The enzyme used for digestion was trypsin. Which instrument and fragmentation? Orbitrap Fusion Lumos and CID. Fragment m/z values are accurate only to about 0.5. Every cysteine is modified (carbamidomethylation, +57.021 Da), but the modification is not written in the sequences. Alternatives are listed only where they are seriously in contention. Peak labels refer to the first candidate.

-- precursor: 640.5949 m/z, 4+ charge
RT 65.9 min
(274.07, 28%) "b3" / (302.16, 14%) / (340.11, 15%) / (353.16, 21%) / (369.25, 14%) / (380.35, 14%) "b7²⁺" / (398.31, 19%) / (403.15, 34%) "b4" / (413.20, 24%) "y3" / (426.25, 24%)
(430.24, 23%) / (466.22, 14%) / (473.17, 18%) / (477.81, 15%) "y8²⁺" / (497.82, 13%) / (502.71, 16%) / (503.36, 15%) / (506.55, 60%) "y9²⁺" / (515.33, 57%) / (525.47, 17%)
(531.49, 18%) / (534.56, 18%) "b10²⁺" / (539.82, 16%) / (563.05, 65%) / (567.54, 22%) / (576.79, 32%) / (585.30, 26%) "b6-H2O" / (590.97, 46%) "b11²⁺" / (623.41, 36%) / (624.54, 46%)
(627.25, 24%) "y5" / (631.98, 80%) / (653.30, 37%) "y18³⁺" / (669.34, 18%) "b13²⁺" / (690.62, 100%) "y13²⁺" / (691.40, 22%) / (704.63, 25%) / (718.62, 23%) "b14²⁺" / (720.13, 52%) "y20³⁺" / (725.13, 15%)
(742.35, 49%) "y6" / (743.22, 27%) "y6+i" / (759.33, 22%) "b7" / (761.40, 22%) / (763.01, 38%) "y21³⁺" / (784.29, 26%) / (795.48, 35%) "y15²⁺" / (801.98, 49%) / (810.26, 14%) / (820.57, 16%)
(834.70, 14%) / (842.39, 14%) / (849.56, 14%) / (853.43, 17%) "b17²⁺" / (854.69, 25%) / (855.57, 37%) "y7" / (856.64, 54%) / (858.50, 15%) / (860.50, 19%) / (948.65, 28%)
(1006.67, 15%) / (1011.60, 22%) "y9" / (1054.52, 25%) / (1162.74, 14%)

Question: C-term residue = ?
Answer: R, arginine.

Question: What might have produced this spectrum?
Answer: TGDESIRPNPLVGVLGVIDDVHTR
Estimated confidence: very strong

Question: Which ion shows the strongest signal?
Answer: The ion at m/z 690.62 is y13²⁺, corresponding to the last 13 residues (VGVLGVIDDVHTR), charge 2+.

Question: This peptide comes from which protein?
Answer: Phosphoribosylformylglycinamidine synthase subunit PurL (purL, A0A9X5R4J5), residues 556 to 579.

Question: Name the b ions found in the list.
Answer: b3, b4, b7, b10, b11, b13, b14 and b17.